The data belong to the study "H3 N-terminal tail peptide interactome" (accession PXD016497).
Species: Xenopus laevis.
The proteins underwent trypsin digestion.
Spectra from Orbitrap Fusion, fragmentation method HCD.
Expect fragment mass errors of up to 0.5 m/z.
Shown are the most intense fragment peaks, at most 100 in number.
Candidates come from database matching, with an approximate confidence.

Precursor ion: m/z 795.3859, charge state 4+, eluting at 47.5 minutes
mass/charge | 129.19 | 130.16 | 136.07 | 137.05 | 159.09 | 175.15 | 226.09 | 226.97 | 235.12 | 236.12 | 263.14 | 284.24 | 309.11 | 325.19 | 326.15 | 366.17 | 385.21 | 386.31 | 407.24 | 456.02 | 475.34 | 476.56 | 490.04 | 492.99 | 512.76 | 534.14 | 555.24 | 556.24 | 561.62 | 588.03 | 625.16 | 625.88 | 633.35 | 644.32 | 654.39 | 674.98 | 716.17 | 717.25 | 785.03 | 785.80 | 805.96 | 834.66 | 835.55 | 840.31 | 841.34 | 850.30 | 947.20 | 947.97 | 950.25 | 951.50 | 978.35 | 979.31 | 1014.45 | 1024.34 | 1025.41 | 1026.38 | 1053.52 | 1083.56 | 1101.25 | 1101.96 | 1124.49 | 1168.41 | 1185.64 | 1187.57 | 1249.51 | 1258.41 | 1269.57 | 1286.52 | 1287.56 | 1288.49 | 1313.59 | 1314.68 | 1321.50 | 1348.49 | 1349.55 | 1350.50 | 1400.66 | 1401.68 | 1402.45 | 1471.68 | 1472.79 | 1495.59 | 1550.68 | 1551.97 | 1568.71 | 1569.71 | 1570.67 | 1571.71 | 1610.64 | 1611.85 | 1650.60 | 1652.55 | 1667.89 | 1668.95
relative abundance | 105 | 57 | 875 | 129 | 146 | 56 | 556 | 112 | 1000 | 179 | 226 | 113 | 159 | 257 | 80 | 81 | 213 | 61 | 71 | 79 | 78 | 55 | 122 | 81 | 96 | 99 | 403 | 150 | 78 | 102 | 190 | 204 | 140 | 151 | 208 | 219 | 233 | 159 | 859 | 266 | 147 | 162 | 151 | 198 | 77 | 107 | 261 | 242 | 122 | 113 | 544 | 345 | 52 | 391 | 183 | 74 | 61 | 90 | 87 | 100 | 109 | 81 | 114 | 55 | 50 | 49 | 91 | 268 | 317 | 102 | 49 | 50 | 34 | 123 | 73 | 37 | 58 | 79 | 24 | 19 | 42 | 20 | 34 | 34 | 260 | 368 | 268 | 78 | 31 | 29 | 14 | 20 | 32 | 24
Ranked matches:
  YVGGSDRDQPPNPQVPASQCNQWVGITHK [99%]
Modified residues: none; Formula: C137H208N42O44S; Explained intensity: 49%; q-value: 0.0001; Measured neutral mass: 3177.514 Da; Residues the ladder does not order: Y1-V2, S5-D8, P10-N12, P13-Q14, C20-Q22, G25-I26, H28-K29
Interpreted peaks:
| m/z | ion |
|---|---|
| 284.24 | y2+ |
| 385.21 | y3+ |
| 555.24 | y5+ |
| 654.39 | y6+ |
| 840.31 | y7+ |
| 1185.64 | y10+ |
| 1313.59 | y11+ |
| 1400.66 | y12+ |
| 1471.68 | y13+ |
| 1568.71 | y14+ |
| 785.03 | y14++ |
| 1667.89 | y15+ |
| 834.66 | y15++ |
| 947.20 | y17++ |
| 1101.25 | y20++ |
| 1401.68 | y25++ |
| 263.14 | b2+ |
| 850.30 | b8+ |
| 978.35 | b9+ |
| 1286.52 | b12+ |
| 1610.64 | b15+ |
| 805.96 | b15++ |
| 1168.41 | y10-NH3+ |
| 1550.68 | y14-H2O+ |
| 1269.57 | b12-NH3+ |
| 235.12 | a2+ |
| 136.07 | immonium Y |
| 159.09 | immonium W |
| 386.31 | y3+ M+1 |
| 556.24 | y5+ M+1 |
| 841.34 | y7+ M+1 |
| 979.31 | b9+ M+1 |
| 1314.68 | y11+ M+1 |
| 1668.95 | y15+ M+1 |